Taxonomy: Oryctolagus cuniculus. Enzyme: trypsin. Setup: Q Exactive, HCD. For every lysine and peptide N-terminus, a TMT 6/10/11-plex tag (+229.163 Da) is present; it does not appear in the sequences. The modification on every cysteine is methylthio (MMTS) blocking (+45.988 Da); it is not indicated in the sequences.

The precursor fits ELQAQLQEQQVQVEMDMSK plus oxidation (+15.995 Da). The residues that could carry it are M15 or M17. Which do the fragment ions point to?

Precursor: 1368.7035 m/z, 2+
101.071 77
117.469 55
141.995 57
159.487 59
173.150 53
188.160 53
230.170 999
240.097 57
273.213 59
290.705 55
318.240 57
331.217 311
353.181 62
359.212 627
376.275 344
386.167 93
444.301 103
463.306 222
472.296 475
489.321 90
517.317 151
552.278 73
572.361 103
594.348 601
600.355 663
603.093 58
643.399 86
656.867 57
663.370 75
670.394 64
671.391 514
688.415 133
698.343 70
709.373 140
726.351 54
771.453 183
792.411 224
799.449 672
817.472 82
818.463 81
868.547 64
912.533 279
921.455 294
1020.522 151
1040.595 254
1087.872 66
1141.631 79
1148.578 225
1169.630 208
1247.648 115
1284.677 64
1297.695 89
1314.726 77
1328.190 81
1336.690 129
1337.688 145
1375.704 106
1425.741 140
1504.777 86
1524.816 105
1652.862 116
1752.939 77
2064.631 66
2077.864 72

The assignment to M15 agrees with y3 at 594.348 and y4 at 709.373, while the assignment to M17 does not. Localized to M15: ELQAQLQEQQVQVEM[Oxidation]DMSK.

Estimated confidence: 99%
Peak labels: 376.275 y1, 463.306 y2, 594.348 y3, 709.373 y4, 359.212 b1, 472.296 b2, 600.355 b3, 671.391 b4, 799.449 b5, 912.533 b6, 1040.595 b7, 1169.630 b8, 1297.695 b9, 1425.741 b10, 1524.816 b11, 1652.862 b12, 792.411 y5-CH4SO, 921.455 y6-CH4SO, 1020.522 y7-CH4SO, 1148.578 y8-CH4SO, 1247.648 y9-CH4SO, 1375.704 y10-CH4SO, 331.217 a1, 444.301 a2, 572.361 a3, 643.399 a4, 771.453 a5, 1141.631 a8, 1336.690 p-CH4SO++, 386.167 int. QEQ, 101.071 Imm-Q, 230.170 tag ion